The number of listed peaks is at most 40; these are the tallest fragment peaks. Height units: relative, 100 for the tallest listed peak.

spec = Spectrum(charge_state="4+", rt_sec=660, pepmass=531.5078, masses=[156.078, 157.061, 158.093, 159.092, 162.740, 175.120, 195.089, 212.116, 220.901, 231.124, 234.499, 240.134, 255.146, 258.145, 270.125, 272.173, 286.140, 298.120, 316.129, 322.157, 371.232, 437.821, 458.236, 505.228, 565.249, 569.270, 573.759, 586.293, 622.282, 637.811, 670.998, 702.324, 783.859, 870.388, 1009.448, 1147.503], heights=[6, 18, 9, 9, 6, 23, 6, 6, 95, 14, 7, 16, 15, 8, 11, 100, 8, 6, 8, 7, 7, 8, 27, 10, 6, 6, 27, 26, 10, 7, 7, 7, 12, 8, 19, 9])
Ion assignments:
| m/z | ion |
|---|---|
| 158.093 | y1-17 |
| 159.092 | immonium W |
| 175.120 | y1 |
| 195.089 | internal-HG |
| 240.134 | internal-KE-18 |
| 255.146 | y2-17 |
| 258.145 | internal-KE |
| 272.173 | y2 |
| 298.120 | internal-EW-18 |
| 316.129 | internal-EW |
| 371.232 | b3 |
| 458.236 | y4 |
| 505.228 | y9(2+) |
| 565.249 | y10-17(2+) |
| 569.270 | y5-17 |
| 573.759 | y10(2+) |
| 586.293 | y5 |
| 637.811 | y11(2+) |
| 702.324 | y12(2+) |
| 783.859 | y13(2+) |
| 1009.448 | y9 |
Peptide matches: {"IKEWYEKHGNS(+27.99)HQGEPR": "85%"}
Formula: C93H135N29O29; Calculated mass: 2121.9980 Da; Mass error: +1.9 ppm

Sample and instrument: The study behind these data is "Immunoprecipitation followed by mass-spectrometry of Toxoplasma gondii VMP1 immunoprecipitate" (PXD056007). Organism of origin: Toxoplasma gondii RH. Experimental condition: strain: RH TIR1; material: tachyzoites grown in human foreskin fibroblasts; genotype: parental (RHTIR1); treatment: no auxin (IAA); time: 48 h post-infection; extract: anti-HA immunoprecipitate. Digested with trypsin. Fragmentation was carried out by HCD, with Q Exactive HF as the instrument.